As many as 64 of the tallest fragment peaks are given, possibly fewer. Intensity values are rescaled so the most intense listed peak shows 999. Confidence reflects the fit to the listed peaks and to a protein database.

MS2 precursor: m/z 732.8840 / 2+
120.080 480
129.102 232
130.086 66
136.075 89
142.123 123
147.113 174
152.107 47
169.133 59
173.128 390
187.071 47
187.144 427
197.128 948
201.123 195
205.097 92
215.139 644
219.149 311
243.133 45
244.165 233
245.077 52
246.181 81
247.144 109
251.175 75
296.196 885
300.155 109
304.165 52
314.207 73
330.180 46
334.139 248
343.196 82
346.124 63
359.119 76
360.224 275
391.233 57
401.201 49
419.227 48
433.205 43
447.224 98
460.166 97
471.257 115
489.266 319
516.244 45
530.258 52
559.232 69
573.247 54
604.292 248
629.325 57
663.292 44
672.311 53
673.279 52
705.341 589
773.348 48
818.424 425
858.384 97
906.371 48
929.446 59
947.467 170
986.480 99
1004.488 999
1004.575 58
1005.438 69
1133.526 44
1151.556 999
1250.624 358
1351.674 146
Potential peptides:
1) ITVFGELTDENVK [99%]
Mods: none
Precursor error: +1.8 ppm
Protein match: Vacuolar protein sorting-associated protein VTA1 homolog (VTA1, Q9NP79)
Location: 128-140
Neutral mass: 1463.753 Da
Peak assignments:
120.08 imm. F
129.10 y1-H2O
130.09 y1-NH3
147.11 y1
173.13 int. TV-CO
187.07 int. GE
187.14 a2
197.13 b2-H2O
201.12 int. TV
205.10 int. FG
215.14 b2
219.15 int. VF-CO
243.13 int. EL
245.08 int. DE
246.18 y2
247.14 int. VF
296.20 b3-H2O
300.16 int. GEL
304.17 int. VFG
314.21 b3
334.14 int. FGE
343.20 y3-NH3
346.12 int. TDE
359.12 int. DEN
360.22 y3
401.20 y7-NH3++
433.21 int. VFGE
447.22 int. FGEL
460.17 int. TDEN
471.26 y4-H2O
489.27 y4
604.29 y5
629.33 b6-H2O
705.34 y6
818.42 y7
947.47 y8
986.48 y9-H2O
1004.49 y9
1151.56 y10
1250.62 y11
1351.67 y12

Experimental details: Taxonomy: Homo sapiens. Sample conditions: clinical group: histologically normal; time: adult; material: B cells; extract: basic reversed-phase peptide fractionation; method: basic reversed-phase fractionation, LTQ Orbitrap Elite; fraction: 13. The spectra were recorded with HCD fragmentation.